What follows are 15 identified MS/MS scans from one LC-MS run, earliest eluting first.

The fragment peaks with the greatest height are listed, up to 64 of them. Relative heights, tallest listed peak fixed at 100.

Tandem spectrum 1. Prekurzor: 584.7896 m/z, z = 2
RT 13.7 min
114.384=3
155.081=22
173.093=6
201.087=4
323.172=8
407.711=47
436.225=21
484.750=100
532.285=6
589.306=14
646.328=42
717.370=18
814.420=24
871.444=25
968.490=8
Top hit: EAPGPAGGGGVGSR (confidence 99%)
What each peak is:
114.384=3 <?>
155.081=22 <int PG>
173.093=6 <a(2)>
201.087=4 <b(2)>
323.172=8 <int APGP>
407.711=47 <y(10) 2+>
436.225=21 <y(11) 2+>
484.750=100 <y(12) 2+>
532.285=6 <y(6)>
589.306=14 <y(7)>
646.328=42 <y(8)>
717.370=18 <y(9)>
814.420=24 <y(10)>
871.444=25 <y(11)>
968.490=8 <y(12)>

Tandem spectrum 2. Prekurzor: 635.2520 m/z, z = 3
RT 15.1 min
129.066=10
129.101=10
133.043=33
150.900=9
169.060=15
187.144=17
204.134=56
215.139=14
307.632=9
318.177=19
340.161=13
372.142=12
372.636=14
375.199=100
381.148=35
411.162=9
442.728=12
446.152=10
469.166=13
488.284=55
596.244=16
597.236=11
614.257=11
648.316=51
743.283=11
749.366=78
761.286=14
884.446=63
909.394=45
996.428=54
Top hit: QGENGQM(ox)M(ox)SC(cam)TC(cam)LGNGK (confidence 99%)
What each peak is:
129.066=10 <?>
129.101=10 <y(1)-H2O>
133.043=33 <immonium C(cam)>
150.900=9 <?>
169.060=15 <b(2)-NH3>
187.144=17 <?>
204.134=56 <y(2)>
215.139=14 <?>
307.632=9 <?>
318.177=19 <y(3)>
340.161=13 <?>
372.142=12 <?>
372.636=14 <?>
375.199=100 <y(4)>
381.148=35 <?>
411.162=9 <b(4)-H2O>
442.728=12 <?>
446.152=10 <?>
469.166=13 <b(5)-NH3>
488.284=55 <y(5)>
596.244=16 <b(6)-H2O>
597.236=11 <b(6)-NH3>
614.257=11 <b(6)>
648.316=51 <y(6)>
743.283=11 <b(7)-H2O>
749.366=78 <y(7)>
761.286=14 <b(7)>
884.446=63 <?>
909.394=45 <y(8)>
996.428=54 <y(9)>

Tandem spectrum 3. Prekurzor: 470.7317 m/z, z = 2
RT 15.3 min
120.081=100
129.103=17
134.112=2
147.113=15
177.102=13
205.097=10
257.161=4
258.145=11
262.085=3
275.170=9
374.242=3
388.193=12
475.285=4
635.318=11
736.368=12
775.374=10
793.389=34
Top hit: FGTC(cam)TVQK (confidence 99%)
What each peak is:
120.081=100 <immonium F>
129.103=17 <y(1)-H2O>
134.112=2 <?>
147.113=15 <y(1)>
177.102=13 <a(2)>
205.097=10 <b(2)>
257.161=4 <y(2)-H2O>
258.145=11 <y(2)-NH3>
262.085=3 <int TC(cam)>
275.170=9 <y(2)>
374.242=3 <y(3)>
388.193=12 <y(7)-H2O 2+>
475.285=4 <y(4)>
635.318=11 <y(5)>
736.368=12 <y(6)>
775.374=10 <y(7)-H2O>
793.389=34 <y(7)>

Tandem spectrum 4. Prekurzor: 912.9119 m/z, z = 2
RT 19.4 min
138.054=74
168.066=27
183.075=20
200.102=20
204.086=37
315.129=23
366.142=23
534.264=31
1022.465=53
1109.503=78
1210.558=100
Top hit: AQDATQTSC(cam)SIQSNASR (confidence 90%)
What each peak is:
138.054=74 <?>
168.066=27 <?>
183.075=20 <b(2)-NH3>
200.102=20 <b(2)>
204.086=37 <?>
315.129=23 <b(3)>
366.142=23 <?>
534.264=31 <y(5)>
1022.465=53 <y(9)>
1109.503=78 <y(10)>
1210.558=100 <y(11)>

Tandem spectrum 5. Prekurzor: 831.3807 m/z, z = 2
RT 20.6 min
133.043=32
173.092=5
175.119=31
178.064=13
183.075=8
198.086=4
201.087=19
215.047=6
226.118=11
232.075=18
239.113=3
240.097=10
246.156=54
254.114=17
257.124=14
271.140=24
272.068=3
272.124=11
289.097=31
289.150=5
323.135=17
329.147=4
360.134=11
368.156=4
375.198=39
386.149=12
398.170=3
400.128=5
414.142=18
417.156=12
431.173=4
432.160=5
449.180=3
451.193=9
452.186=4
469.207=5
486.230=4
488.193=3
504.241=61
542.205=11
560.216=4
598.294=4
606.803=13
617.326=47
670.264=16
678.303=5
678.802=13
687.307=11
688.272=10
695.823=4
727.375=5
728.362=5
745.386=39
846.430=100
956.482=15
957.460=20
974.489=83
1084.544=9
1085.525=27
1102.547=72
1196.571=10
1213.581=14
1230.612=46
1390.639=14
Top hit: EAAC(cam)QQQTQIEEAR (confidence 99%)
What each peak is:
133.043=32 <immonium C(cam)>
173.092=5 <a(2)>
175.119=31 <y(1)>
178.064=13 <?>
183.075=8 <b(2)-H2O>
198.086=4 <?>
201.087=19 <b(2)>
215.047=6 <?>
226.118=11 <?>
232.075=18 <int AC(cam)>
239.113=3 <?>
240.097=10 <?>
246.156=54 <y(2)>
254.114=17 <b(3)-H2O>
257.124=14 <int QQ>
271.140=24 <?>
272.068=3 <?>
272.124=11 <b(3)>
289.097=31 <int C(cam)Q>
289.150=5 <?>
323.135=17 <?>
329.147=4 <?>
360.134=11 <int AC(cam)Q>
368.156=4 <?>
375.198=39 <y(3)>
386.149=12 <?>
398.170=3 <?>
400.128=5 <?>
414.142=18 <b(4)-H2O>
417.156=12 <int C(cam)QQ>
431.173=4 <int AAC(cam)Q>
432.160=5 <b(4)>
449.180=3 <?>
451.193=9 <?>
452.186=4 <?>
469.207=5 <?>
486.230=4 <y(4)-H2O>
488.193=3 <int AC(cam)QQ>
504.241=61 <y(4)>
542.205=11 <b(5)-H2O>
560.216=4 <b(5)>
598.294=4 <?>
606.803=13 <y(10)-H2O 2+>
617.326=47 <y(5)>
670.264=16 <b(6)-H2O>
678.303=5 <?>
678.802=13 <?>
687.307=11 <y(11)-NH3 2+>
688.272=10 <b(6)>
695.823=4 <y(11) 2+>
727.375=5 <y(6)-H2O>
728.362=5 <y(6)-NH3>
745.386=39 <y(6)>
846.430=100 <y(7)>
956.482=15 <y(8)-H2O>
957.460=20 <y(8)-NH3>
974.489=83 <y(8)>
1084.544=9 <y(9)-H2O>
1085.525=27 <y(9)-NH3>
1102.547=72 <y(9)>
1196.571=10 <?>
1213.581=14 <y(10)-NH3>
1230.612=46 <y(10)>
1390.639=14 <y(11)>

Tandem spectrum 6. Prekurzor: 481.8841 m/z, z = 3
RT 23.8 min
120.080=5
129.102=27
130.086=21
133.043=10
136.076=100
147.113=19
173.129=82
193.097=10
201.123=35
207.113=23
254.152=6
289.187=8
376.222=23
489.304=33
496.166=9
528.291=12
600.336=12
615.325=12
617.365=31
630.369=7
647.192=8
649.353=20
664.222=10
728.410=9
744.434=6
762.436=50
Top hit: C(cam)TC(cam)GQGYQLSAAK (confidence 99%)
What each peak is:
120.080=5 <?>
129.102=27 <y(1)-H2O>
130.086=21 <y(1)-NH3>
133.043=10 <a(1)>
136.076=100 <immonium Y>
147.113=19 <y(1)>
173.129=82 <?>
193.097=10 <?>
201.123=35 <y(2)-NH3>
207.113=23 <?>
254.152=6 <?>
289.187=8 <y(3)>
376.222=23 <y(4)>
489.304=33 <y(5)>
496.166=9 <?>
528.291=12 <?>
600.336=12 <y(6)-NH3>
615.325=12 <?>
617.365=31 <y(6)>
630.369=7 <?>
647.192=8 <b(6)-NH3>
649.353=20 <?>
664.222=10 <b(6)>
728.410=9 <?>
744.434=6 <?>
762.436=50 <?>

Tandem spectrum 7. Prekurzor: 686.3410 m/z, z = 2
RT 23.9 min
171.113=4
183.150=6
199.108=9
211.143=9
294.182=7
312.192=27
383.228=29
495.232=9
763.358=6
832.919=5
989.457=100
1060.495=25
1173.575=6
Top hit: TPLAPEEETQTR (confidence 90%)
What each peak is:
171.113=4 <a(2)>
183.150=6 <int PL-CO>
199.108=9 <b(2)>
211.143=9 <int PL>
294.182=7 <b(3)-H2O>
312.192=27 <b(3)>
383.228=29 <b(4)>
495.232=9 <y(8) 2+>
763.358=6 <y(6)>
832.919=5 <?>
989.457=100 <y(8)>
1060.495=25 <y(9)>
1173.575=6 <y(10)>

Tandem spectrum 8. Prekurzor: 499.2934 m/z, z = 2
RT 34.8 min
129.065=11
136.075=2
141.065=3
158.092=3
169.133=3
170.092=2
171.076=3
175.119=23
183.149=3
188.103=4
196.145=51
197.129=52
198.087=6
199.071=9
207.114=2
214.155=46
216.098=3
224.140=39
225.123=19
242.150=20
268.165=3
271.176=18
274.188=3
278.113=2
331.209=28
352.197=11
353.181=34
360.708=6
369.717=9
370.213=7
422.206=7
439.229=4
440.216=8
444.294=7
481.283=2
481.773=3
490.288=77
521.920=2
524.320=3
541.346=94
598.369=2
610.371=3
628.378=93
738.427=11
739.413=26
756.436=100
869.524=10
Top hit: QLQSPLGVR (confidence 99%)
What each peak is:
129.065=11 <?>
136.075=2 <?>
141.065=3 <?>
158.092=3 <y(1)-NH3>
169.133=3 <?>
170.092=2 <?>
171.076=3 <?>
175.119=23 <y(1)>
183.149=3 <?>
188.103=4 <int QS-CO>
196.145=51 <?>
197.129=52 <?>
198.087=6 <int QS-H2O>
199.071=9 <?>
207.114=2 <?>
214.155=46 <a(2)>
216.098=3 <int QS>
224.140=39 <b(2)-H2O>
225.123=19 <b(2)-NH3>
242.150=20 <b(2)>
268.165=3 <int PLG>
271.176=18 <y(5) 2+>
274.188=3 <y(2)>
278.113=2 <?>
331.209=28 <y(3)>
352.197=11 <b(3)-H2O>
353.181=34 <b(3)-NH3>
360.708=6 <?>
369.717=9 <y(7)-H2O 2+>
370.213=7 <b(3)>
422.206=7 <?>
439.229=4 <b(4)-H2O>
440.216=8 <b(4)-NH3>
444.294=7 <y(4)>
481.283=2 <?>
481.773=3 <?>
490.288=77 <precursor-H2O 2+>
521.920=2 <?>
524.320=3 <y(5)-NH3>
541.346=94 <y(5)>
598.369=2 <?>
610.371=3 <y(6)-H2O>
628.378=93 <y(6)>
738.427=11 <y(7)-H2O>
739.413=26 <y(7)-NH3>
756.436=100 <y(7)>
869.524=10 <y(8)>

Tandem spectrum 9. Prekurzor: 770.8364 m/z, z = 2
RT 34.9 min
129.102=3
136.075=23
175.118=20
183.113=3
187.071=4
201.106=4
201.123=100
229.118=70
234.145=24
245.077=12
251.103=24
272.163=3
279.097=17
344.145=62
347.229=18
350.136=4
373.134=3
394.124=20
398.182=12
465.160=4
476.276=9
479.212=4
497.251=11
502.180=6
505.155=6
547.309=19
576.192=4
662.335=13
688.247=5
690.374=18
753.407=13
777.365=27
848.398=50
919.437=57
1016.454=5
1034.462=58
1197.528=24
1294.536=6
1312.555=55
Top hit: VEDYDAADDAELSK (confidence 99%)
What each peak is:
129.102=3 <y(1)-H2O>
136.075=23 <immonium Y>
175.118=20 <?>
183.113=3 <?>
187.071=4 <int DA>
201.106=4 <?>
201.123=100 <a(2)>
229.118=70 <b(2)>
234.145=24 <y(2)>
245.077=12 <int ED>
251.103=24 <int DY-CO>
272.163=3 <?>
279.097=17 <int DY>
344.145=62 <b(3)>
347.229=18 <y(3)>
350.136=4 <int YDA>
373.134=3 <int DAAD>
394.124=20 <int DYD>
398.182=12 <?>
465.160=4 <int DYDA>
476.276=9 <y(4)>
479.212=4 <?>
497.251=11 <?>
502.180=6 <?>
505.155=6 <?>
547.309=19 <y(5)>
576.192=4 <?>
662.335=13 <y(6)>
688.247=5 <?>
690.374=18 <?>
753.407=13 <?>
777.365=27 <y(7)>
848.398=50 <y(8)>
919.437=57 <y(9)>
1016.454=5 <y(10)-H2O>
1034.462=58 <y(10)>
1197.528=24 <y(11)>
1294.536=6 <y(12)-H2O>
1312.555=55 <y(12)>

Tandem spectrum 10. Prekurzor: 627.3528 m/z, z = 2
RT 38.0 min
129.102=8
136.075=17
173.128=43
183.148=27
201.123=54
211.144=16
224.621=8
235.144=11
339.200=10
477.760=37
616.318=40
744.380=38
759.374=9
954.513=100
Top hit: SLVPLQAAGQNR (confidence 90%)
What each peak is:
129.102=8 <?>
136.075=17 <?>
173.128=43 <a(2)>
183.148=27 <int PL-CO>
201.123=54 <b(2)>
211.144=16 <int PL>
224.621=8 <?>
235.144=11 <?>
339.200=10 <?>
477.760=37 <y(9) 2+>
616.318=40 <y(6)>
744.380=38 <y(7)>
759.374=9 <?>
954.513=100 <y(9)>

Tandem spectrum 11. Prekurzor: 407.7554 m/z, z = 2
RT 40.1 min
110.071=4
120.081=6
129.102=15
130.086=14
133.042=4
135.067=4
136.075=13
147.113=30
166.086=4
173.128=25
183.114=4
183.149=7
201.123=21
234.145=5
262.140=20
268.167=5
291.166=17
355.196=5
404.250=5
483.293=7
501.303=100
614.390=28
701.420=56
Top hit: ISLPLGSK (confidence 99%)
What each peak is:
110.071=4 <?>
120.081=6 <?>
129.102=15 <y(1)-H2O>
130.086=14 <y(1)-NH3>
133.042=4 <?>
135.067=4 <?>
136.075=13 <?>
147.113=30 <y(1)>
166.086=4 <?>
173.128=25 <a(2)>
183.114=4 <b(2)-H2O>
183.149=7 <?>
201.123=21 <b(2)>
234.145=5 <y(2)>
262.140=20 <?>
268.167=5 <int PLG>
291.166=17 <y(3)>
355.196=5 <int PLGS>
404.250=5 <y(4)>
483.293=7 <y(5)-H2O>
501.303=100 <y(5)>
614.390=28 <y(6)>
701.420=56 <y(7)>

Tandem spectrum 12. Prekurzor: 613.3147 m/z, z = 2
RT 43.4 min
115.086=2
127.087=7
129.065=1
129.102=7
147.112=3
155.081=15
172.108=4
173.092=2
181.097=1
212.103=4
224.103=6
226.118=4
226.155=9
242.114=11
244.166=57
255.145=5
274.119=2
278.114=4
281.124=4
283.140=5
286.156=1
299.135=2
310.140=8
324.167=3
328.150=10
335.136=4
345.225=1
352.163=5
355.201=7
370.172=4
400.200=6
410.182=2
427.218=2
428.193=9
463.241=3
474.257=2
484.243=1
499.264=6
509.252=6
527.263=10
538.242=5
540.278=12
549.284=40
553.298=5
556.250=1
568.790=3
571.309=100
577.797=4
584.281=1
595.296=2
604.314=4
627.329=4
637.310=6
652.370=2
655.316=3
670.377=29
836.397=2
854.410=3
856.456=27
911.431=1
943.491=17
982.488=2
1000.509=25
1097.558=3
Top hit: AGPGSWVPTEPK (confidence 99%)
What each peak is:
115.086=2 <?>
127.087=7 <int GP-CO>
129.065=1 <b(2)>
129.102=7 <y(1)-H2O>
147.112=3 <y(1)>
155.081=15 <int GP>
172.108=4 <?>
173.092=2 <?>
181.097=1 <?>
212.103=4 <int GPG>
224.103=6 <int PGS-H2O>
226.118=4 <b(3)>
226.155=9 <y(2)-H2O>
242.114=11 <int PGS>
244.166=57 <y(2)>
255.145=5 <a(4)>
274.119=2 <int SW>
278.114=4 <?>
281.124=4 <?>
283.140=5 <b(4)>
286.156=1 <int WV>
299.135=2 <int GPGS>
310.140=8 <int PTE-H2O>
324.167=3 <?>
328.150=10 <int PTE>
335.136=4 <?>
345.225=1 <?>
352.163=5 <b(5)-H2O>
355.201=7 <y(3)-H2O>
370.172=4 <b(5)>
400.200=6 <?>
410.182=2 <?>
427.218=2 <int VPTE>
428.193=9 <int PGSW>
463.241=3 <y(8)-H2O 2+>
474.257=2 <y(4)>
484.243=1 <?>
499.264=6 <?>
509.252=6 <?>
527.263=10 <int PGSWV>
538.242=5 <b(6)-H2O>
540.278=12 <y(10)-H2O 2+>
549.284=40 <y(10) 2+>
553.298=5 <y(5)-H2O>
556.250=1 <b(6)>
568.790=3 <y(11)-H2O 2+>
571.309=100 <y(5)>
577.797=4 <y(11) 2+>
584.281=1 <?>
595.296=2 <?>
604.314=4 <precursor-H2O 2+>
627.329=4 <a(7)>
637.310=6 <b(7)-H2O>
652.370=2 <y(6)-H2O>
655.316=3 <b(7)>
670.377=29 <y(6)>
836.397=2 <?>
854.410=3 <?>
856.456=27 <y(7)>
911.431=1 <?>
943.491=17 <y(8)>
982.488=2 <?>
1000.509=25 <y(9)>
1097.558=3 <y(10)>

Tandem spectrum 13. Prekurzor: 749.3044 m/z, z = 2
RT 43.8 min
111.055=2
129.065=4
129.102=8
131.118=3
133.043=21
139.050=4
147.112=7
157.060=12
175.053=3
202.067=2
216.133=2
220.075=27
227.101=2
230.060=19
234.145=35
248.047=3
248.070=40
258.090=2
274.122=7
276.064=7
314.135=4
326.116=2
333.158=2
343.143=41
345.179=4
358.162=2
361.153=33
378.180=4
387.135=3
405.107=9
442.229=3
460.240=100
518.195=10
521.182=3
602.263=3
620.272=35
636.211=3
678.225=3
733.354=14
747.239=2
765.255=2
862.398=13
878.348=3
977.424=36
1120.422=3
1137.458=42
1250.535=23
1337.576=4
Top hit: C(cam)SLC(cam)DELC(cam)PESK (confidence 99%)
What each peak is:
111.055=2 <?>
129.065=4 <?>
129.102=8 <y(1)-H2O>
131.118=3 <?>
133.043=21 <a(1)>
139.050=4 <?>
147.112=7 <y(1)>
157.060=12 <?>
175.053=3 <?>
202.067=2 <?>
216.133=2 <y(2)-H2O>
220.075=27 <a(2)>
227.101=2 <int PE>
230.060=19 <b(2)-H2O>
234.145=35 <y(2)>
248.047=3 <?>
248.070=40 <b(2)>
258.090=2 <int C(cam)P>
274.122=7 <int LC(cam)>
276.064=7 <int C(cam)D>
314.135=4 <int PES>
326.116=2 <?>
333.158=2 <a(3)>
343.143=41 <b(3)-H2O>
345.179=4 <y(3)-H2O>
358.162=2 <int DEL>
361.153=33 <b(3)>
378.180=4 <?>
387.135=3 <int C(cam)PE>
405.107=9 <int C(cam)DE>
442.229=3 <y(4)-H2O>
460.240=100 <y(4)>
518.195=10 <int LC(cam)DE>
521.182=3 <b(4)>
602.263=3 <y(5)-H2O>
620.272=35 <y(5)>
636.211=3 <b(5)>
678.225=3 <?>
733.354=14 <y(6)>
747.239=2 <b(6)-H2O>
765.255=2 <b(6)>
862.398=13 <y(7)>
878.348=3 <b(7)>
977.424=36 <y(8)>
1120.422=3 <y(9)-NH3>
1137.458=42 <y(9)>
1250.535=23 <y(10)>
1337.576=4 <y(11)>

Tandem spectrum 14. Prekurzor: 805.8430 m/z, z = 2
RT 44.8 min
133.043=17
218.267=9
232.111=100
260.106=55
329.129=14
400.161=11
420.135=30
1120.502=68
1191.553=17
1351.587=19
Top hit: C(cam)VC(cam)APDC(cam)SNITWK (confidence 90%)
What each peak is:
133.043=17 <a(1)>
218.267=9 <?>
232.111=100 <a(2)>
260.106=55 <b(2)>
329.129=14 <int C(cam)AP>
400.161=11 <?>
420.135=30 <b(3)>
1120.502=68 <y(9)>
1191.553=17 <y(10)>
1351.587=19 <y(11)>

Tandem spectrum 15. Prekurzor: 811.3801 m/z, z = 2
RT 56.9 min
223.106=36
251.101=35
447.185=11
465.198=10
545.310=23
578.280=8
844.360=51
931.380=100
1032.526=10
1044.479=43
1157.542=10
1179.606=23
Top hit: SYVDLISPDC(cam)EAPR (confidence 90%)
What each peak is:
223.106=36 <a(2)>
251.101=35 <b(2)>
447.185=11 <b(4)-H2O>
465.198=10 <b(4)>
545.310=23 <?>
578.280=8 <b(5)>
844.360=51 <y(7)>
931.380=100 <y(8)>
1032.526=10 <?>
1044.479=43 <y(9)>
1157.542=10 <y(10)>
1179.606=23 <?>

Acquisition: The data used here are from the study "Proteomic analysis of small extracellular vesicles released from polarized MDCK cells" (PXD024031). In terms of species, the sample is from Canis lupus familiaris. Proteins were cut into peptides with trypsin. MS instrument: Q Exactive.